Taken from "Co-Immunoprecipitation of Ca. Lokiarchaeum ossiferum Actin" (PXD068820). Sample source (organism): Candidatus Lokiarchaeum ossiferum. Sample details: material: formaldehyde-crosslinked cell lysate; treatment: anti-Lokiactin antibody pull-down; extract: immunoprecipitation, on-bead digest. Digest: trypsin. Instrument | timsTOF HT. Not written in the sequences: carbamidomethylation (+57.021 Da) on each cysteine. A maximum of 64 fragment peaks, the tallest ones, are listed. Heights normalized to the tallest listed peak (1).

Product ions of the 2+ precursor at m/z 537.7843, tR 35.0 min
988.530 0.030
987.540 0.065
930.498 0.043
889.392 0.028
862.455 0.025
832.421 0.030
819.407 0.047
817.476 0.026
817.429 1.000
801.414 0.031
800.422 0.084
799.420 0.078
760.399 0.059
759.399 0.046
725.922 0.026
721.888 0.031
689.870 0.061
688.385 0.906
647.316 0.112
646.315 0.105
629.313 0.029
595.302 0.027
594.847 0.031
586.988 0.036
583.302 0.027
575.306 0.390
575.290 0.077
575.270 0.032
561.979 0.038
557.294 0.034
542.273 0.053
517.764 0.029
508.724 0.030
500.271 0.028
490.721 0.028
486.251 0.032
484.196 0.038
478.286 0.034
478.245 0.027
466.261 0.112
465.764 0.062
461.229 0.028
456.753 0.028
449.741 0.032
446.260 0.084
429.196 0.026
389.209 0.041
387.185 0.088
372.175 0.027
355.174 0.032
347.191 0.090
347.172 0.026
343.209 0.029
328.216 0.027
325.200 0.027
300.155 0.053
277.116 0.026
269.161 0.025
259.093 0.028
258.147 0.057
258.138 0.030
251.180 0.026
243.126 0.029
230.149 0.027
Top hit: SGLEIEVAEK [firm]
Mods: none; Molecular formula: C46H79N11O18; Theoretical neutral mass: 1073.5605 Da; Matched intensity: 63%; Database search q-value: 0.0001; Protein: Metallohydrolase (NEF87_002243, A0ABY6HR24); Species: Candidatus Lokiarchaeum; Neutral mass: 1073.554 Da; Order not shown by the fragments: E9-K10
Interpreted peaks: a3 = 230.15 | b3 = 258.15 | internal GLE = 300.16 | y3 = 347.19 | internal EIE = 372.18 | b4 = 387.19 | internal EVAE = 429.20 | y4 = 446.26 | y8-H2O++ = 456.75 | y8++ = 465.76 | b5 = 500.27 | y5-H2O = 557.29 | y5 = 575.31 | b6 = 629.31 | y6 = 688.39 | b8 = 799.42 | y7 = 817.43 | y9 = 987.54